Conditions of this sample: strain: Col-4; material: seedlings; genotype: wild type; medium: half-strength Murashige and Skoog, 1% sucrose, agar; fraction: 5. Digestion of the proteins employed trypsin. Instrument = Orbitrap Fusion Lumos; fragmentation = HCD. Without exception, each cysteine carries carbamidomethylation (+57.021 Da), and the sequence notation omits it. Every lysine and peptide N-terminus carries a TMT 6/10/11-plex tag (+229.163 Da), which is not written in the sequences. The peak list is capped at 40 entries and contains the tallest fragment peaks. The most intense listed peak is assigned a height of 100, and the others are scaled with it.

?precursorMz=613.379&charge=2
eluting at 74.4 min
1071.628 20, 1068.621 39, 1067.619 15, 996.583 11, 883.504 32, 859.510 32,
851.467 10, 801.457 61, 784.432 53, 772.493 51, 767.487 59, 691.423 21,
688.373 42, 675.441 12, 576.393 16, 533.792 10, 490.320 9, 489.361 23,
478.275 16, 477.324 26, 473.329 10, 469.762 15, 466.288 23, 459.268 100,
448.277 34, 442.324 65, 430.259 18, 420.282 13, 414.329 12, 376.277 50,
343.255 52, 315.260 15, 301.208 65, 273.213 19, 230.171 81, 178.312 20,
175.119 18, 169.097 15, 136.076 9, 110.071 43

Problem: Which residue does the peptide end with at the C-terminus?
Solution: Arginine, R.

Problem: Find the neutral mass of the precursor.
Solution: Subtract 1.00728 from the m/z and multiply the result by 2: 1224.743 Da.

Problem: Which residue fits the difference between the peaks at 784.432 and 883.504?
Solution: The match is valine (V): gap 99.072, residue mass 99.068.

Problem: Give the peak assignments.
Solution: y1+ +R = 175.119; y4+ +LGN = 459.268; y7+ +PLD = 784.432; y8+ +V = 883.504; b1+ +L = 343.255; b2+ +V = 442.324; b5+ +PLD = 767.487; a1+ = 315.260; a2+ = 414.329; intact tag = 230.171

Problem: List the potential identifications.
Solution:
1) LVPLDLGNR [0.98]

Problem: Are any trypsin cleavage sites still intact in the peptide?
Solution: No site was missed.